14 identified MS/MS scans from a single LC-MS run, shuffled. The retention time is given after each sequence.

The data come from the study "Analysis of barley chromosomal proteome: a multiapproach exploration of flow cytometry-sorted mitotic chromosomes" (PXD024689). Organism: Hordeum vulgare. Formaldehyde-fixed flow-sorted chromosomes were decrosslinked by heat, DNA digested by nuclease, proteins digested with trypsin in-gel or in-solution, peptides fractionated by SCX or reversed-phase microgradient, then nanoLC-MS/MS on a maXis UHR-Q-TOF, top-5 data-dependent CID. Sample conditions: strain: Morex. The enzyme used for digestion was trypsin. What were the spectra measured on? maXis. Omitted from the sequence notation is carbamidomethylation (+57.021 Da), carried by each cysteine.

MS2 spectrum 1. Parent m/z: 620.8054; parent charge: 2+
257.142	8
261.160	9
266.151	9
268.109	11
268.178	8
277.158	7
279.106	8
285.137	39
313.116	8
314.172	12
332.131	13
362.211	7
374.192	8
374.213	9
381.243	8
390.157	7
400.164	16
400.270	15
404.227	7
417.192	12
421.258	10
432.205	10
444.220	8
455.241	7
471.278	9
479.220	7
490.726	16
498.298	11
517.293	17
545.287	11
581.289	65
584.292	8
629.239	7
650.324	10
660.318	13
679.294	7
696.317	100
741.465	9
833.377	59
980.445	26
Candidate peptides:
  LFFHDCFVR	high
Assigned peaks:
y3: 421.26
y4: 581.29
y5: 696.32
y6: 833.38
y6 2+: 417.19
y7: 980.45
y7 2+: 490.73
b2: 261.16
b4: 545.29
b5: 660.32
y3-NH3: 404.23
y5-NH3: 679.29
a4: 517.29
int FH-CO: 257.14
int FH: 285.14
int FHD: 400.16
int FFH: 432.21
tR = 42.5 min

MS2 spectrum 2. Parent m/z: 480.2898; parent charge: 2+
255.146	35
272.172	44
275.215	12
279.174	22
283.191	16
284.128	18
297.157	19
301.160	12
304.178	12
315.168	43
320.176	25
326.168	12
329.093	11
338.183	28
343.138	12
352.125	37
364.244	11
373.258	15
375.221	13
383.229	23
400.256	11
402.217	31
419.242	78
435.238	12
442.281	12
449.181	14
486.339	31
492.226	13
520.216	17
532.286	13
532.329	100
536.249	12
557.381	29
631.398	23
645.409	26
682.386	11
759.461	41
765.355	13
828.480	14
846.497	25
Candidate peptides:
  LSNLIFPR	high
Assigned peaks:
y2: 272.17
y3: 419.24
y4: 532.33
y5: 645.41
y6: 759.46
y7: 846.50
b3: 315.17
y2-NH3: 255.15
y3-NH3: 402.22
y7-H2O: 828.48
b3-H2O: 297.16
Likely also present: SLHPSDGALALVVR (3+), giving b3 338.18, y3 373.26, b4 435.24, y4 486.34, y5 557.38, b8 765.36
tR = 42.3 min

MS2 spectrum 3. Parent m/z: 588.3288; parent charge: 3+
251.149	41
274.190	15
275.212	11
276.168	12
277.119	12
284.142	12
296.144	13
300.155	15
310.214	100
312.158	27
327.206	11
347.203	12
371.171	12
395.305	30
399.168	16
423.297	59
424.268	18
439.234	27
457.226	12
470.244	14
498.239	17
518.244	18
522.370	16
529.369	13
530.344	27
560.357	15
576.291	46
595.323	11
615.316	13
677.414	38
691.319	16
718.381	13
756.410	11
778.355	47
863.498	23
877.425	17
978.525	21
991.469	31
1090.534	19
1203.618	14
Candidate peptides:
  LHPLVIVNVSDHYTR	high
Assigned peaks:
y2: 276.17
y3: 439.23
y4: 576.29
y5: 691.32
y6: 778.36
y7: 877.43
y8: 991.47
y9: 1090.53
y10: 1203.62
b2: 251.15
b5: 560.36
int PLV: 310.21
int IVN: 327.21
int PLVI: 423.30
int PLVIV: 522.37
tR = 38.8 min

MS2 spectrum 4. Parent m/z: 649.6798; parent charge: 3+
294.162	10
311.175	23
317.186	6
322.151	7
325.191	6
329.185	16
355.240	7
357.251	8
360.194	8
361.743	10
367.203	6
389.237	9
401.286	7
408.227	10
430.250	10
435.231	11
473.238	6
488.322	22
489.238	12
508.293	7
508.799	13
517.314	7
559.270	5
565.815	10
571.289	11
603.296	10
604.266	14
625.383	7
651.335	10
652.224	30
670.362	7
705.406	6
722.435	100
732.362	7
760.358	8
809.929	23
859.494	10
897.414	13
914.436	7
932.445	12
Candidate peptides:
  EAKPYVEDGVHPHSLIR	high
Assigned peaks:
y3: 401.29
y4: 488.32
y5: 625.38
y6: 722.44
y7: 859.49
y7 2+: 430.25
y9 2+: 508.29
y10 2+: 565.82
y14 2+: 809.93
b3: 329.19
b8: 932.45
y6-NH3: 705.41
b3-H2O: 311.18
b4-H2O: 408.23
b5-H2O: 571.29
b6-H2O: 670.36
b8-H2O: 914.44
int PHS: 322.15
int PYV: 360.19
int PYVE: 489.24
int PYVED: 604.27
tR = 18.7 min

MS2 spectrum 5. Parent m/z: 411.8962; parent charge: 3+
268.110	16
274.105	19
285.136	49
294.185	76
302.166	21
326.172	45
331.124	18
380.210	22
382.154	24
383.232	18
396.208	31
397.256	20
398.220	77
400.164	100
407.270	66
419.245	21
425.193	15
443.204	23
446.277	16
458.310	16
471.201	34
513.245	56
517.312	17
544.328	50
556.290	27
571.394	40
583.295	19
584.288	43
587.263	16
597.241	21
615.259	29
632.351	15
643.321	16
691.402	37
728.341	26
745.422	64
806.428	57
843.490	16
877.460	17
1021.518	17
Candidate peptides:
  LVGSADFHLFK	high
Assigned peaks:
y2: 294.19
y3: 407.27
y4: 544.33
y5: 691.40
y6: 806.43
y7: 877.46
y9: 1021.52
int SAD: 274.11
int FHL: 398.22
int DFH: 400.16
int ADFH: 471.20
tR = 44.1 min

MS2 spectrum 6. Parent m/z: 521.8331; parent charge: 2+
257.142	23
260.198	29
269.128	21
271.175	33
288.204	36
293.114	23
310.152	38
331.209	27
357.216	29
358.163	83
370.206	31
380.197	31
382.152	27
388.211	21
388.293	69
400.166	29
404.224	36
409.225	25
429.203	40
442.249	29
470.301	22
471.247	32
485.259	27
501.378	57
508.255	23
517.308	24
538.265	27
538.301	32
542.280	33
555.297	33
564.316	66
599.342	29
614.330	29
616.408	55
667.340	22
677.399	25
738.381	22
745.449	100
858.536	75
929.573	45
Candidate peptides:
  LALEDIKLK	high
Assigned peaks:
y2: 260.20
y3: 388.29
y4: 501.38
y5: 616.41
y6: 745.45
y7: 858.54
y8: 929.57
b5: 542.28
int DIK: 357.22
int LED: 358.16
int ALED: 429.20
int DIKL: 470.30
int LEDI: 471.25
tR = 38.0 min

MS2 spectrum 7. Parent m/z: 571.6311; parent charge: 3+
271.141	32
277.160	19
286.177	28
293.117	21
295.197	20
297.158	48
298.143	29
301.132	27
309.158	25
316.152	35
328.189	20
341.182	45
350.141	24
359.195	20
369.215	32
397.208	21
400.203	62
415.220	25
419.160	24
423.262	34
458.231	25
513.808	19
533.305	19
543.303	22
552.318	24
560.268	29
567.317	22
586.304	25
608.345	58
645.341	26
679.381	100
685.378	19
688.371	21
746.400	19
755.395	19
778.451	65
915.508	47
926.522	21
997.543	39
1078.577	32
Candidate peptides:
  GYESVVYHVAGQYLK	high
Assigned peaks:
y3: 423.26
y5: 608.35
y6: 679.38
y7: 778.45
y8: 915.51
y9: 1078.58
b3: 350.14
b4-H2O: 419.16
int SVV: 286.18
int ESV-H2O: 298.14
int ESV: 316.15
int VYH: 400.20
int ESVV: 415.22
tR = 49.8 min

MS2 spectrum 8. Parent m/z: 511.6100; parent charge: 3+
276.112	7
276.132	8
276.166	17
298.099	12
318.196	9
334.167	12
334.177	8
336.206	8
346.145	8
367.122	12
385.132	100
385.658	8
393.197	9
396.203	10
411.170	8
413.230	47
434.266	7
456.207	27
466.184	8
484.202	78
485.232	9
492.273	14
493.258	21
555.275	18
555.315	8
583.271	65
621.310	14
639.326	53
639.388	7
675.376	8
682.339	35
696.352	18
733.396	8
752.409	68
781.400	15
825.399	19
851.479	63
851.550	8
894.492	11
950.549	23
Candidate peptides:
  VVSCHVVLEPHTR	high
Assigned peaks:
y2: 276.17
y3: 413.23
y5: 639.33
y6: 752.41
y7: 851.48
y8: 950.55
b5: 583.27
b6: 682.34
b7: 781.40
b8: 894.49
y3-NH3: 396.20
y4-H2O: 492.27
y4-NH3: 493.26
y5-H2O: 621.31
a5: 555.28
int CH: 298.10
int HVV: 336.21
int SCH-H2O: 367.12
int SCH: 385.13
int VSCH: 484.20
tR = 11.2 min

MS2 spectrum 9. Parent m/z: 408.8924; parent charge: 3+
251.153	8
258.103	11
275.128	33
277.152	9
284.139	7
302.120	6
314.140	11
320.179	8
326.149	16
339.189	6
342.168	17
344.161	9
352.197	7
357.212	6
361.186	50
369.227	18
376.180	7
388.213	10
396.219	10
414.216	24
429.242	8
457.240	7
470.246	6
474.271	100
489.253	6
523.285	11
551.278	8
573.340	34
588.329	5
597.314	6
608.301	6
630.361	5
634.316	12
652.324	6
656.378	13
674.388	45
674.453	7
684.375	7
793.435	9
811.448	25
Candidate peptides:
  YLHHTVLEGR	high
Assigned peaks:
y3: 361.19
y4: 474.27
y5: 573.34
y6: 674.39
y7: 811.45
b3: 414.22
b4: 551.28
b5: 652.32
y3-NH3: 344.16
y4-NH3: 457.24
y6-H2O: 656.38
y7-H2O: 793.44
b5-H2O: 634.32
a4: 523.29
int LH: 251.15
int HH: 275.13
int LHH: 388.21
tR = 7.4 min

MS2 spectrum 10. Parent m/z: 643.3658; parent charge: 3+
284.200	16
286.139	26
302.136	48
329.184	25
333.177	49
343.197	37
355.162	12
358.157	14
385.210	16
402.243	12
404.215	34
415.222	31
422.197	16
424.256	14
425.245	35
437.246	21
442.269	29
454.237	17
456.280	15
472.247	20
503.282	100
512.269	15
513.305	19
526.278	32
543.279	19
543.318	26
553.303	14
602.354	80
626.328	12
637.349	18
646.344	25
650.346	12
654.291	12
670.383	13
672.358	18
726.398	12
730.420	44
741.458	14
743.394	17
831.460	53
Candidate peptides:
  LQTEALKEAITQVVADAK	high
Assigned peaks:
y3: 333.18
y4: 404.22
y5: 503.28
y6: 602.35
y7: 730.42
y8: 831.46
b3: 343.20
b4: 472.25
b5: 543.28
b4-H2O: 454.24
prec-H2O 3+: 637.35
int VAD: 286.14
int TEA: 302.14
int KEA: 329.18
int VVAD: 385.21
int TEAL: 415.22
int EALK: 442.27
tR = 55.7 min

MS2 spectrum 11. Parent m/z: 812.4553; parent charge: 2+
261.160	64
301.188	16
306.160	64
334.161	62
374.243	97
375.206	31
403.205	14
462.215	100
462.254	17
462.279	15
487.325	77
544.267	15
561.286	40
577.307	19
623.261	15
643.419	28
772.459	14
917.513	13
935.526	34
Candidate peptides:
  WFQVKYEGVILNK	high
Assigned peaks:
y2: 261.16
y3: 374.24
y4: 487.33
y6: 643.42
y7: 772.46
y8: 935.53
b2: 334.16
b3: 462.22
b4: 561.29
y8-H2O: 917.51
b4-NH3: 544.27
a2: 306.16
int FQV: 375.21
tR = 47.9 min

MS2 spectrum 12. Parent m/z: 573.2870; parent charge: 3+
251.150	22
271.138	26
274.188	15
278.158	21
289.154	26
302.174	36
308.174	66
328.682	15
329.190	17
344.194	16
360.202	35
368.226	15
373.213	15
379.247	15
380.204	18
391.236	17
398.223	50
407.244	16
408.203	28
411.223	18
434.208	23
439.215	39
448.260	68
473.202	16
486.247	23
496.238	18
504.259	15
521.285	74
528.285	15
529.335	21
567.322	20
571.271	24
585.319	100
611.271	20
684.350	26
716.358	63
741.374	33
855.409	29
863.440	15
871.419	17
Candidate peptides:
  LHGVNYGNFMHGLMK	high
Assigned peaks:
y2: 278.16
y3: 391.24
y4: 448.26
y5: 585.32
y6: 716.36
y7: 863.44
b2: 251.15
b3: 308.17
b4: 407.24
b5: 521.29
b6: 684.35
b7: 741.37
b8: 855.41
b5-NH3: 504.26
a4: 379.25
int HGVN: 408.20
int GVNY: 434.21
int MHGL: 439.22
int FMHG: 473.20
tR = 45.3 min

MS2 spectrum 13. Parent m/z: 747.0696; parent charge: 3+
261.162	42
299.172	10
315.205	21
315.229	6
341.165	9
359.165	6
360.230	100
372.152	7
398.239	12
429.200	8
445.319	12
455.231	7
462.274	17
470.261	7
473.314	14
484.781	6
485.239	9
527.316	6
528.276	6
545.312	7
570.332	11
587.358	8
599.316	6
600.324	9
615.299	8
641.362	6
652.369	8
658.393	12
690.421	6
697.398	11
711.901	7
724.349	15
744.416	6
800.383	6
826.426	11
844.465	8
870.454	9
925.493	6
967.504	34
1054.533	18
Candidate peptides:
  FLVLNAADLEVSPGDVHFAPK	high
Assigned peaks:
y3: 315.21
y4: 462.27
y8: 870.45
y9: 967.50
y10: 1054.53
b2: 261.16
b3: 360.23
b4: 473.31
b5: 587.36
b6: 658.39
b8: 844.47
b5-NH3: 570.33
b6-NH3: 641.36
a4: 445.32
int LNA: 299.17
int NAAD: 372.15
int ADLE: 429.20
tR = 55.9 min

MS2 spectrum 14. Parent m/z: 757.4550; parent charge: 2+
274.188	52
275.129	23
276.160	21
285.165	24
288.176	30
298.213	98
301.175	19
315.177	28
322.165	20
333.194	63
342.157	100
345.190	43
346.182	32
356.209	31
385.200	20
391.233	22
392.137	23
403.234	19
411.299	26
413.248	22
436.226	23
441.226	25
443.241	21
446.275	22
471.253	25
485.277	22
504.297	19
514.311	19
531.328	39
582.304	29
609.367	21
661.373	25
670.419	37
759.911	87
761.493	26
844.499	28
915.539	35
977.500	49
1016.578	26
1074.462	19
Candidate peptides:
  LIALSTAALEKEVR	high
Assigned peaks:
y2: 274.19
y3: 403.23
y4: 531.33
y7: 844.50
y8: 915.54
y9: 1016.58
b3: 298.21
b4: 411.30
b7: 670.42
y4-NH3: 514.31
tR = 45.7 min